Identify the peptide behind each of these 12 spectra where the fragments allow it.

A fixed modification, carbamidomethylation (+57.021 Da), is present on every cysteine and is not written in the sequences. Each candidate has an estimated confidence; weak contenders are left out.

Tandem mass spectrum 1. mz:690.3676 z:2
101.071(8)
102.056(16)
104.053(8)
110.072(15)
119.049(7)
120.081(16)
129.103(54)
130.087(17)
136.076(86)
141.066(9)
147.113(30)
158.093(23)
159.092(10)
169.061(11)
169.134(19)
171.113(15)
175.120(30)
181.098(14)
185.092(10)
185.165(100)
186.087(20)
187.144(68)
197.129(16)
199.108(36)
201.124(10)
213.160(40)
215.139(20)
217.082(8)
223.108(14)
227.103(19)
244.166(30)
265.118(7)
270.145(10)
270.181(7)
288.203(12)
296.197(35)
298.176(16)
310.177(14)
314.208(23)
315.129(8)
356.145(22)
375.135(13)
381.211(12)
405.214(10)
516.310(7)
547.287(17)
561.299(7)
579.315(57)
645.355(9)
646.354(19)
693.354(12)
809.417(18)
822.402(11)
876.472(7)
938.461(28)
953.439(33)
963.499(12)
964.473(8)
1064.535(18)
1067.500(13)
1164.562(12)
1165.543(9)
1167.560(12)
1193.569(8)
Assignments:
y1 +K	147.113
y2 +Y	310.177
y3 +A	381.211
y5 +PT	579.315
y6 +N	693.354
y7 +Q[Deamidated]	822.402
y8 +M	953.439
y10 +TI	1167.560
b2 +IV	213.160
b3 +T	314.208
y1-H2O	129.103
y1-NH3	130.087
y5-H2O	561.299
b3-H2O	296.197
a2	185.165
PTA internal	270.145
MQ[Deamidated]N internal	375.135
M immonium	104.053
Y immonium	136.076
Ranked matches:
* IVTIMQ[Deamidated]NPTAYK: 95%
Residues the ladder does not order: I1-V2, P8-T9

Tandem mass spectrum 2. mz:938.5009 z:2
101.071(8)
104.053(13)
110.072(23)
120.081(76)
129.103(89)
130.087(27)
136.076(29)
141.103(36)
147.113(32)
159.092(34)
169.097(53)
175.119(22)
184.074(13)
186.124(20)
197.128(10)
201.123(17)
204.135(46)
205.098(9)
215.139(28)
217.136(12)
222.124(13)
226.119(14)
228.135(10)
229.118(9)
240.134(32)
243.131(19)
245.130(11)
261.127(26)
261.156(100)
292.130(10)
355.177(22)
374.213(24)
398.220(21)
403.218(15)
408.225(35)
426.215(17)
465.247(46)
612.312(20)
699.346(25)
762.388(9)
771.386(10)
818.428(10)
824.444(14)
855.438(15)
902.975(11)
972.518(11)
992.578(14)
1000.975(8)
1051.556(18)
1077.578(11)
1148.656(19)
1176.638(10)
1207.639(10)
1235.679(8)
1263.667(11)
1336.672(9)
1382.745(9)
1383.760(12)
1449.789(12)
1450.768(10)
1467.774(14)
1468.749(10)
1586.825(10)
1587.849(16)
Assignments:
y1 +K	147.113
y2 +G	204.135
y3 +G	261.156
y4 +F	408.225
y5 +G	465.247
y6 +F	612.312
y7 +S	699.346
y9 +GV	855.438
y11 +PV	1051.556
y12 +R	1207.639
y14 +IE	1449.789
y15^2 +W	818.428
b2 +AP	169.097
b3 +A	240.134
b4 +W	426.215
b7 +IER	824.444
b10 +PVG	1077.578
b11 +V	1176.638
b12 +S	1263.667
b14 +FG	1467.774
y1-H2O	129.103
y1-NH3	130.087
y2-H2O	186.124
b3-H2O	222.124
b14-NH3	1450.768
a2	141.103
a4	398.220
a11	1148.656
PV internal	197.128
FG internal	205.098
SFG internal	292.130
PAW internal	355.177
F immonium	120.081
W immonium	159.092
Ranked matches:
* APAWIERPVGVSFGFGGK via the M+1 peak: 99%
Residues the ladder does not order: A1-P2, I5-E6, P8-V9

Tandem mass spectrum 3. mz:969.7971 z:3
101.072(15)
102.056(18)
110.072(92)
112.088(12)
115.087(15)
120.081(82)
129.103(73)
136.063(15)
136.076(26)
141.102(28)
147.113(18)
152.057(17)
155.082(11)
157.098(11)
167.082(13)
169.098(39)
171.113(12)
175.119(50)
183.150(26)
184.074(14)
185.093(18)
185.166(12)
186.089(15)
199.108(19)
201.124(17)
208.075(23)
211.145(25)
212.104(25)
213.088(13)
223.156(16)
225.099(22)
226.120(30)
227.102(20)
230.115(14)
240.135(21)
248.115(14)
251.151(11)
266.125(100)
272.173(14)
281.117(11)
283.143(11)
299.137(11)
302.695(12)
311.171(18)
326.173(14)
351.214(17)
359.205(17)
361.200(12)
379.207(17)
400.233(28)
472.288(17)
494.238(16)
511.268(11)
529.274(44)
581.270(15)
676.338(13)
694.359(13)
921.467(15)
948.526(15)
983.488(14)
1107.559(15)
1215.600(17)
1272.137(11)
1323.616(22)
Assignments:
y1 +R	175.119
y3 +PQ	400.233
y4 +E	529.274
y8	983.488
y11 +PEN	1323.616
b3 +AGH	266.125
b4 +I	379.207
b5 +D	494.238
b6 +S	581.270
b7 +I	694.359
y4-H2O	511.268
y22-H3PO4^2	1215.600
y23-H3PO4^2	1272.137
b3-H2O	248.115
b4-H2O	361.200
b7-H2O	676.338
a2	101.072
a4	351.214
E immonium	102.056
H immonium	110.072
R-NH3 immonium	112.088
Ranked matches:
* AGHIDSIIVGERPGT[Phospho]PENPEIDEPQR via the M+1 peak: 90%
Residues the ladder does not order: A1-H3, I8-T15, P16-N18, P19-D22, P24-Q25

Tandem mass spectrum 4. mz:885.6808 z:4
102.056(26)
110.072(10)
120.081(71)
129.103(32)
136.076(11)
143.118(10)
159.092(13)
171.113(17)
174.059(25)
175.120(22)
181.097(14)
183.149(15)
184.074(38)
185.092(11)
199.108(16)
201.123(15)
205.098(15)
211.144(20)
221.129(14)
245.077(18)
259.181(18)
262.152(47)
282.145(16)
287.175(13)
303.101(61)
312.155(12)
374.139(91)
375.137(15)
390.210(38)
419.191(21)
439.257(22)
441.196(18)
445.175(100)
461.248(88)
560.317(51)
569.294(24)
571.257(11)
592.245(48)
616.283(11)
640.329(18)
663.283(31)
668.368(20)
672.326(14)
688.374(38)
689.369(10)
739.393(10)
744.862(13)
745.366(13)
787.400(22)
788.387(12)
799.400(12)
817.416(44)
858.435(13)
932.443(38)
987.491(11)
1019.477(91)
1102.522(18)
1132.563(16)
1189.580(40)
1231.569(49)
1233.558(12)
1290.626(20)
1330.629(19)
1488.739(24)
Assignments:
y1 +R	175.120
y2 +S	262.152
y3 +Q	390.210
y4 +A	461.248
y5 +V	560.317
y6 +Q	688.374
y7 +E	817.416
y8 +D	932.443
y9 +S	1019.477
y10 +L	1132.563
y11 +G	1189.580
y12 +T	1290.626
y14 +PT	1488.739
y14^2	744.862
y28^3	987.491
y7-H2O	799.400
PVD internal	312.155
FGVD internal	419.191
E immonium	102.056
F immonium	120.081
y14^2 M+1	745.366
Ranked matches:
* M[Oxidation]E[Methyl]AAFAKPVDE[Methyl]VLSTFGVDPTTGLSDEQVAQSR: 10%
* M[Oxidation]E[Methyl]AAFAKPVD[Methyl]EVLSTFGVDPTTGLSDEQVAQSR: 5%
* M[Oxidation]E[Methyl]AAFAKPVDEVLSTFGVD[Methyl]PTTGLSDEQVAQSR: 5%
* M[Oxidation]EAAFAKPVD[Methyl]E[Methyl]VLSTFGVDPTTGLSDEQVAQSR: 5%

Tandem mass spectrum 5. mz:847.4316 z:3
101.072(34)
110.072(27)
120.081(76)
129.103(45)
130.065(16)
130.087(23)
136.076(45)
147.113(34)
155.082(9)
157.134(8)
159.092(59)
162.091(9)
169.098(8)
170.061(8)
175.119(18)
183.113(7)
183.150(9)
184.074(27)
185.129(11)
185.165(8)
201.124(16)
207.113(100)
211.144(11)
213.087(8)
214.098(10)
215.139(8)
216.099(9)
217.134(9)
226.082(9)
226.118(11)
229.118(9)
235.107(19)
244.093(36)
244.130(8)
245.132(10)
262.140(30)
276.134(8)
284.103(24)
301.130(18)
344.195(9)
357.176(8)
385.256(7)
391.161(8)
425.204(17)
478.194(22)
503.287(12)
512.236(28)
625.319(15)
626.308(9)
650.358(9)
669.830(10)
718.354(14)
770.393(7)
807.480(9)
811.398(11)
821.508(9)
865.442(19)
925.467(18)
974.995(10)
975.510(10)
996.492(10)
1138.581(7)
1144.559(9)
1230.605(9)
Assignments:
y1 +K	147.113
y2 +D	262.140
y3 +Y	425.204
y4 +S	512.236
y5 +L	625.319
y6 +W	811.398
y15^2	925.467
y16^2 +V	974.995
b2 +SF	235.107
b4 +QD	478.194
y1-H2O	129.103
y1-NH3	130.087
y2-H2O	244.130
a2	207.113
LS-H2O internal	183.113
LS internal	201.124
PD internal	213.087
QD-CO internal	216.099
DI internal	229.118
QD internal	244.093
FQ internal	276.134
HY internal	301.130
QDI internal	357.176
FQD internal	391.161
Q immonium	101.072
H immonium	110.072
F immonium	120.081
Y immonium	136.076
W immonium	159.092
Ranked matches:
* SFQDIVGHYSRPDLLWLSYDK via the M+1 peak: 99%
Residues the ladder does not order: S1-F2, Q3-D4, G7-L15

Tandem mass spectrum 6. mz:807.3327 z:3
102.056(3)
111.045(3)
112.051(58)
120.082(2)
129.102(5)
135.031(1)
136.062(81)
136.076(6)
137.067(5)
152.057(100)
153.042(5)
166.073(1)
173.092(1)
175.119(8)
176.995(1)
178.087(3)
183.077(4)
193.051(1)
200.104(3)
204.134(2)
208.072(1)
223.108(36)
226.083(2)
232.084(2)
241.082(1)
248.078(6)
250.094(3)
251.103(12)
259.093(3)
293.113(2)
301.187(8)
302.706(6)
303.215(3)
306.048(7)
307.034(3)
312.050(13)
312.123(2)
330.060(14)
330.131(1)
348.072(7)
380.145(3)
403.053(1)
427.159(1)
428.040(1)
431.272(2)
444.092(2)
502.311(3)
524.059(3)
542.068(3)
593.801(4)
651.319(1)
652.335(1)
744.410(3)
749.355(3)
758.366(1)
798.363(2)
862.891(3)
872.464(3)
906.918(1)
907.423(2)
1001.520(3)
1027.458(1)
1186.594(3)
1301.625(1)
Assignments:
y1 +R	175.119
y2 +K	303.215
y3 +Q	431.272
y4 +A	502.311
y6 +NQ	744.410
y7 +Q	872.464
y8 +E	1001.520
y10 +GQ	1186.594
y10^2	593.801
y11 +D	1301.625
y11^2	651.319
b2 +SY	251.103
b3 +E	380.145
y17-H3PO4^2	906.918
a2	223.108
E immonium	102.056
Y immonium	136.076
y17-H3PO4^2 M+1	907.423
Ranked matches:
* SYEEAEGS[Phospho]NADGQEQNQAQKR via the M+1 peak: 98%
Residues the ladder does not order: S1-Y2, E4-A10, G12-Q13, N16-Q17

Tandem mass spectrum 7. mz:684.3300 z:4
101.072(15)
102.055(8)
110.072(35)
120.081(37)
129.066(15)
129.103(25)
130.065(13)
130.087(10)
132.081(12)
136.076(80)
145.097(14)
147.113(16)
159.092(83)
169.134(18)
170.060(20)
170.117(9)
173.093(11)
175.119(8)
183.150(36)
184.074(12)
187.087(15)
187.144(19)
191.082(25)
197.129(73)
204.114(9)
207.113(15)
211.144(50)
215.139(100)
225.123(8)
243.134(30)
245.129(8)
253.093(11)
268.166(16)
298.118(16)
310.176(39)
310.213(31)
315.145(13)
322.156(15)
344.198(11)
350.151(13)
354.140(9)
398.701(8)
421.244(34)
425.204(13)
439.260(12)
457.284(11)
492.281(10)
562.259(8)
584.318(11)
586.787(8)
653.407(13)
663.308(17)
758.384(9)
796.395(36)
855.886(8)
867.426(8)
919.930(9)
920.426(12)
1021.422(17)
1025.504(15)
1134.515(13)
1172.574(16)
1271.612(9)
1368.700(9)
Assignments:
y1 +K	147.113
y2 +Y	310.176
y3 +D	425.204
y4 +H	562.259
y5 +T	663.308
y8 +END	1021.422
y9 +L	1134.515
b2 +EI	243.134
y1-H2O	129.103
y1-NH3	130.087
y14-NH3^2	855.886
b2-H2O	225.123
b4-H2O	439.260
a1	102.055
a2	215.139
DTH internal	354.140
Q immonium	101.072
H immonium	110.072
Y immonium	136.076
W immonium	159.092
Ranked matches:
* EILTAYWQQTINHLENDTHDYK via the M+2 peak: 80%
* EILTAYWQQTIN[Deamidated]HLENDTHDYK via the M+1 peak: 5%

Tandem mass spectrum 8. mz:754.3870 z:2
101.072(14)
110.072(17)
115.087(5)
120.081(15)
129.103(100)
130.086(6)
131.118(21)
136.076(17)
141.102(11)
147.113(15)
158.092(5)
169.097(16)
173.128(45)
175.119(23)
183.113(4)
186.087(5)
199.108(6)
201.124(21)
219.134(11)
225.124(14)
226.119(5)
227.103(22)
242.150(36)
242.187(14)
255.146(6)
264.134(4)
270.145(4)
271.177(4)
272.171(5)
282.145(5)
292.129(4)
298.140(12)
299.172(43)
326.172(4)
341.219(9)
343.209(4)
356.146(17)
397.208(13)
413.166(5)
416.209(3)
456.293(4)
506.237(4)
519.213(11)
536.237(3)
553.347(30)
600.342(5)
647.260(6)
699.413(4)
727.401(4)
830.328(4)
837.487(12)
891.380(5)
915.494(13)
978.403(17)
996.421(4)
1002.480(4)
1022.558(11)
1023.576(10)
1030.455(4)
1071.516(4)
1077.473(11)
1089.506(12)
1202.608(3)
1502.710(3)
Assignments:
y1 +R	175.119
y2 +P	272.171
y4 +AL	456.293
y5 +P	553.347
y8 +GNI	837.487
b2 +AP	169.097
b3 +E	298.140
y1-NH3	158.092
y2-NH3	255.146
a2	141.102
a3	270.145
Q immonium	101.072
Ranked matches:
* APEADGQGNIPALPR via the M+2 peak: 95%
Residues the ladder does not order: A1-P2, A4-Q7, G8-I10, A12-L13

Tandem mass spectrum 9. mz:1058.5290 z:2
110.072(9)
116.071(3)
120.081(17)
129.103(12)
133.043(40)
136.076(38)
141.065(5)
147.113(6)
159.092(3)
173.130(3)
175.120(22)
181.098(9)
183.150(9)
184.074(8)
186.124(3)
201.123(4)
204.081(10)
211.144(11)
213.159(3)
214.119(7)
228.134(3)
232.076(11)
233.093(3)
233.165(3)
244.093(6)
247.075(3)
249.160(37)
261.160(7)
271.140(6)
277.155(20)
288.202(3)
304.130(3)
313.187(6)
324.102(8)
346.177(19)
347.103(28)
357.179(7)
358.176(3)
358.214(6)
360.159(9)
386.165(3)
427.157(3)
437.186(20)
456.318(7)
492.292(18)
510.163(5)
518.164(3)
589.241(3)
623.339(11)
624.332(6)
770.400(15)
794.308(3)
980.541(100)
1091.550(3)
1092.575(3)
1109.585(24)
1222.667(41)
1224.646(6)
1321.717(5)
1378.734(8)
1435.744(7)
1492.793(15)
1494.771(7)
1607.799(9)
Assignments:
y1 +R	175.120
y2 +L	288.202
y4 +GF	492.292
y5 +M	623.339
y6 +F	770.400
y8 +PI	980.541
y9 +E	1109.585
y10 +L	1222.667
y11 +V	1321.717
y12 +G	1378.734
y14 +GG	1492.793
y15 +D	1607.799
b2 +LY	277.155
b3 +C	437.186
b8	794.308
y9-H2O	1091.550
y9-NH3	1092.575
a2	249.160
PI-CO internal	183.150
CA-CO internal	204.081
PI internal	211.144
VL internal	213.159
GGV internal	214.119
CA internal	232.076
IF-CO internal	233.165
ADG internal	244.093
IF internal	261.160
GGGV internal	271.140
YC internal	324.102
CAD internal	347.103
PIF internal	358.214
YCAD internal	510.163
F immonium	120.081
C(cam) immonium	133.043
Y immonium	136.076
Ranked matches:
* LYCADGGGVLEPIFMGFLR via the M+1 peak: 99%
Residues the ladder does not order: L1-Y2, P12-I13, G16-F17

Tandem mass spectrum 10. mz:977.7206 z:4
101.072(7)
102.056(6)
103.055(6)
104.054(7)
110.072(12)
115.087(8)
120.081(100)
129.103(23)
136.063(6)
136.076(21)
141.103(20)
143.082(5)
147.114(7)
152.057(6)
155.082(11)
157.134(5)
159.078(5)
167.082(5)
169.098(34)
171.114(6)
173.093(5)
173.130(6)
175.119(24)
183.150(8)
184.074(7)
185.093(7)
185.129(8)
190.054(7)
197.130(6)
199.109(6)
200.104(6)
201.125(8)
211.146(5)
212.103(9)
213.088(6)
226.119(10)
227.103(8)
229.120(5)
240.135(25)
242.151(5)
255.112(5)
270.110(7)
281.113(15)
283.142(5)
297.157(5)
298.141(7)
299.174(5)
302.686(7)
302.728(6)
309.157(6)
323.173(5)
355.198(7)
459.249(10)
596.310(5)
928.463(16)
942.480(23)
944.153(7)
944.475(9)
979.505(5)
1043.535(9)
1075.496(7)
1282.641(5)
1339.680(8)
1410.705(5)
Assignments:
y1 +R	175.119
y3 +FH	459.249
y8	942.480
y9 +T	1043.535
y12 +PAA	1282.641
y13 +G	1339.680
y14 +A	1410.705
b2 +TG	159.078
b4-H3PO4	355.198
b12-H3PO4	1075.496
PGG internal	212.103
AGP internal	226.119
PAA internal	240.135
LAG internal	242.151
AGPA internal	297.157
Q immonium	101.072
M immonium	104.054
H immonium	110.072
F immonium	120.081
Ranked matches:
* TGLT[Phospho]PGGSGSMFPAPSPNSTLFAQLAGPAATPGTIDFHR via the M+1 peak: 40%
* TGLTPGGSGSMFPAPS[Phospho]PNSTLFAQLAGPAATPGTIDFHR via the M+1 peak: 20%
* TGLTPGGSGS[Phospho]MFPAPSPNSTLFAQLAGPAATPGTIDFHR via the M+1 peak: 10%
* TGLTPGGS[Phospho]GSMFPAPSPNSTLFAQLAGPAATPGTIDFHR via the M+1 peak: 10%

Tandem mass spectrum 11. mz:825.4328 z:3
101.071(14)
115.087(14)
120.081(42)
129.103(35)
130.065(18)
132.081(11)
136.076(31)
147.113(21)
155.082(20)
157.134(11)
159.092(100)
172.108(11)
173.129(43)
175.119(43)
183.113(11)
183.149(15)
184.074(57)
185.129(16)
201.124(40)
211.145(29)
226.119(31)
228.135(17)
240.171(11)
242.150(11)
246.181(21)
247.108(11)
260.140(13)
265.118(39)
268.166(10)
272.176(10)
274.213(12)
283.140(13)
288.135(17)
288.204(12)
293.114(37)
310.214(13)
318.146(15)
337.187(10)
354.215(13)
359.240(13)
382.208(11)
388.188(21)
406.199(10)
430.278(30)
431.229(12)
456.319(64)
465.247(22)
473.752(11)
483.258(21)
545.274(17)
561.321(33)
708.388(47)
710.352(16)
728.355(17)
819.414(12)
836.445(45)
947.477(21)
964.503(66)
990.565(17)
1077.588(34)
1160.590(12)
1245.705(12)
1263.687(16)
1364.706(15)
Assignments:
y1 +R	175.119
y2 +I	288.204
y3 +A	359.240
y4 +A	430.278
y5 +M	561.321
y6 +F	708.388
y7 +Q	836.445
y8 +Q	964.503
y9 +L	1077.588
y11 +TW	1364.706
b6	483.258
b9 +SSA	728.355
y8-NH3	947.477
b6-H2O	465.247
b9-H2O	710.352
a2	101.071
p-NH3^3	819.414
PG internal	155.082
AI-CO internal	157.134
IS-CO internal	173.129
IS-H2O internal	183.113
AI internal	185.129
IS internal	201.124
PQ internal	226.119
LQ internal	242.150
TW-CO internal	260.140
PGI internal	268.166
PQG internal	283.140
TW internal	288.135
PQGV internal	382.208
F immonium	120.081
W immonium	159.092
Ranked matches:
* AGSPGISSAPQGVTWLQQFMAAIR via the M+1 peak: 95%
Residues the ladder does not order: A1-I6, S7-A9, P10-V13, T14-W15

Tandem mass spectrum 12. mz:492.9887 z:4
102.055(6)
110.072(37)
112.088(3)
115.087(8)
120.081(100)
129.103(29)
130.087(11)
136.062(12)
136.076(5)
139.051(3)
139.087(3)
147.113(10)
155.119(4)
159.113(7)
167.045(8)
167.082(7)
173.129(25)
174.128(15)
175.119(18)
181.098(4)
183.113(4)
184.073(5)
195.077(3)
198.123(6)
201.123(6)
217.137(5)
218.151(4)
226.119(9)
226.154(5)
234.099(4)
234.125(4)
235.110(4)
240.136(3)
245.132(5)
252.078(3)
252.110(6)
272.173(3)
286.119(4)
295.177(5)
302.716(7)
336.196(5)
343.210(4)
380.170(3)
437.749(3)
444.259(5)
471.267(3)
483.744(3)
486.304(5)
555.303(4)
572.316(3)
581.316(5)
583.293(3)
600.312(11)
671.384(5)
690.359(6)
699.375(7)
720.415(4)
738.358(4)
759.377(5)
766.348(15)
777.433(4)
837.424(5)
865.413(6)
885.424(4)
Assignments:
y1 +R	175.119
y3 +PA	343.210
y4 +T	444.259
y5 +H	581.316
y7 +PV	777.433
y8^2 +P	437.749
b2 +SI	201.123
b2-H2O	183.113
a2	173.129
H immonium	110.072
R-NH3 immonium	112.088
Ranked matches:
* SISLSSHSNT[Phospho]PPVHTPAR via the M+1 peak: 35%
* SISLS[Phospho]SHSNTPPVHTPAR via the M+1 peak: 10%
* SIS[Phospho]LSSHSNTPPVHTPAR via the M+1 peak: 10%
* SISLSS[Phospho]HSNTPPVHTPAR via the M+1 peak: 10%

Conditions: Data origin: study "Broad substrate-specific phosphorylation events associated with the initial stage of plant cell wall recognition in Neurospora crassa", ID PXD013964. This one is from Neurospora crassa. The proteins were cleaved with trypsin. Measured on Q Exactive.